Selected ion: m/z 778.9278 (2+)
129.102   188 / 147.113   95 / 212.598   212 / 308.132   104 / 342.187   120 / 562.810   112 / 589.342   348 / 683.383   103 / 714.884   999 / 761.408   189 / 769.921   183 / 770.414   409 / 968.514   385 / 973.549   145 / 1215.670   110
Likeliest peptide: GQRELVIGDRQTGK
P(correct): 0.90
Modifications: none | Error: -1.3 ppm | Bond coverage: 6 of 13 | Order taken from the database: G1-R3, E4-L5, I7-D9, Q11-G13
Identified fragments: y1-H2O (129.102) | y1 (147.113) | b3 (342.187) | b10++ (562.810) | y5 (589.342) | b6 (683.383) | prec-H2O++ (769.921) | prec-NH3++ (770.414) | b9 (968.514) | y9 (973.549) | y11 (1215.670)

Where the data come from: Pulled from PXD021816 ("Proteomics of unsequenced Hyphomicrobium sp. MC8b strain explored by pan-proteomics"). Taxon: Hyphomicrobium sp. MC8b. Sample conditions: strain: MC8b; material: cells; medium: mineral minimal medium; time: exponential phase; genome: PRJEB40967. Digested with trypsin. The instrument used was Q Exactive HF.